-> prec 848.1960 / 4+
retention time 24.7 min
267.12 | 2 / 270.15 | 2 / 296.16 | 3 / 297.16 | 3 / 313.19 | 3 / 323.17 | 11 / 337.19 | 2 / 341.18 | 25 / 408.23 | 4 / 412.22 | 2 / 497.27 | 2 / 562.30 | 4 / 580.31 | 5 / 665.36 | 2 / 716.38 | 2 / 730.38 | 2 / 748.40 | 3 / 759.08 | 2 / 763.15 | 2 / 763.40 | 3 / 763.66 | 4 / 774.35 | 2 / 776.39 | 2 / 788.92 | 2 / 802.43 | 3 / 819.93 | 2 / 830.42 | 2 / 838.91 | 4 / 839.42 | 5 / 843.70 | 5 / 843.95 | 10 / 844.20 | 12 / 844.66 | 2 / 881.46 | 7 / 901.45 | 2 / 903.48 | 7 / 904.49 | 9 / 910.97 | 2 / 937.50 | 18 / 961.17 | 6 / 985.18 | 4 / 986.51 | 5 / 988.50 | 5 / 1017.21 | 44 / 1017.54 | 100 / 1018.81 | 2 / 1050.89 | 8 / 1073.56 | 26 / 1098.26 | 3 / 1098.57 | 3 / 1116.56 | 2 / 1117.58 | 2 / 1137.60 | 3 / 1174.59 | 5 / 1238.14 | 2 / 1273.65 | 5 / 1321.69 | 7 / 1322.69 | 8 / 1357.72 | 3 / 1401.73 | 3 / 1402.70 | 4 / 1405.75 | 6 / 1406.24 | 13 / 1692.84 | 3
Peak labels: 1017.54 y29^3 isotope | 1017.21 y29^3 | 1073.56 y9 | 341.18 b4 | 937.50 y26^3 | 1406.24 y26^2 isotope | 844.20 prec-17^4 isotope | 323.17 b4-18 | 843.95 prec-17^4 | 1050.89 y30^3 | 881.46 y24^3 | 1321.69 y24^2 | 1405.75 y26^2 | 961.17 y27^3 | 986.51 y8 | 580.31 b7 | 1174.59 y10 | 843.70 prec-18^4 | 1273.65 y11 | 408.23 PAAPA internal | 562.30 b7-18 | 1137.60 y20^2 | 1098.57 b13-18 | 313.19 a4 | 1692.84 y15 | 1401.73 y12 | 748.40 b9 | 1098.26 y32^3 | 1116.56 b13 | 412.22 EKPG internal | 497.27 PAAEK internal | 270.15 ATP internal | 337.19 PAAP internal | 730.38 b9-18 | 910.97 y16^2
Call: PAATPAAPAPAAEKPVEKPGHQVTSPFVGTFYR
Estimated probability: 90%
Competing matches: none in contention
Modified residues: none
Molecular formula: C156H237N41O44
Monoisotopic mass: 3388.7568 Da
Precursor mass error: -0.6 ppm
Explained intensity: 79%
Protein: Biotin carboxyl carrier protein of acetyl-CoA carboxylase (accB, Q1D0B8)
Position in protein: 102-134
Organism: Myxococcus xanthus
Measured neutral mass: 3388.755 Da
Specificity: one end was not made by the enzyme
Residues whose order the peaks leave open: P5-A6, P8-A9, P10-E13, K14-E17, P19-H21, P26-R33

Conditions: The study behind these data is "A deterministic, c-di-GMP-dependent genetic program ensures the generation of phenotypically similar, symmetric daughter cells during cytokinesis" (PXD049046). The biological source of the sample is Myxococcus xanthus. Conditions of this sample: material: cells; treatment: biotin 100 µM and cephalexin 35 µg/ml; time: 4 h; medium: 1% CTT liquid medium; extract: streptavidin enrichment of biotinylated proteins, on-bead tryptic digest. The protease here was trypsin. Spectra from Orbitrap Exploris 480, fragmentation method HCD.